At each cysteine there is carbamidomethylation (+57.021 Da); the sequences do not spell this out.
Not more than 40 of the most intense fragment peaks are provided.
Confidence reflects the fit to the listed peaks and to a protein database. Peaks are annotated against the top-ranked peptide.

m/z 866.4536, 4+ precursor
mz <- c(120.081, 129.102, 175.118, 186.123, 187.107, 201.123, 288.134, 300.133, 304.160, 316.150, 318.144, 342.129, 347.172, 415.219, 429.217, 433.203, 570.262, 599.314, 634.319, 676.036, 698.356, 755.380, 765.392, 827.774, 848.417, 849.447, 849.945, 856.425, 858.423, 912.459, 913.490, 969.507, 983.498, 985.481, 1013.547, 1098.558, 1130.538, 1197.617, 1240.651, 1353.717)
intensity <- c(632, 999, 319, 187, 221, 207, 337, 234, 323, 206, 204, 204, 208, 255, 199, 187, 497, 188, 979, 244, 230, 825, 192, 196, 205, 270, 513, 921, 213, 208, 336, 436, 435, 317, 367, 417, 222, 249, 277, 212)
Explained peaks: 175.12 y1 +R, 304.16 y2 +E, 433.20 y3 +E, 570.26 y4 +H, 698.36 y5 +K, 755.38 y6 +G, 856.43 y7 +T, 969.51 y8 +I, 1098.56 y9 +E, 1197.62 y10 +V, 599.31 y10(2+), 1353.72 y12 +GV, 849.45 y15(2+) +TKD, 913.49 y16(2+) +K, 1013.55 y18(2+) +TV, 676.04 y18(3+), 1240.65 y22(2+), 187.11 b2 +VS, 415.22 b4 +LD, 765.39 b7 +VNH, 912.46 b8 +F, 983.50 b9 +A, 186.12 internal GK, 201.12 internal SL, 316.15 internal SLD, 342.13 internal PDE, 120.08 immonium F, 849.95 y15(2+) M+1
What it could be:
1. VSLDVNHFAPDELTVKTKDGVVEITGKHEER	99%
Modifications: none
Chemical formula: C151H244N42O51
Calculated monoisotopic mass: 3461.7791 Da
Explained intensity: 69%
From protein: Heat shock protein beta-1 (HSPB1, P04792)
Taxon: Homo sapiens
Neutral mass: 3461.785 Da

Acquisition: The sample was prepared from Homo sapiens. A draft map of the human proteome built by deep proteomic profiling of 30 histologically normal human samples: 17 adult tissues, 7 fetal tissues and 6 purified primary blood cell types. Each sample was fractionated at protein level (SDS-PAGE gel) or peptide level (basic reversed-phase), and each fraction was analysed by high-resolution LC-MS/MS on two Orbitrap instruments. Sample details: clinical group: histologically normal; time: fetal; material: ovary; extract: basic reversed-phase peptide fractionation; method: basic reversed-phase fractionation, LTQ Orbitrap Elite; fraction: 22. The proteins had been digested by trypsin. MS/MS fragmentation: HCD.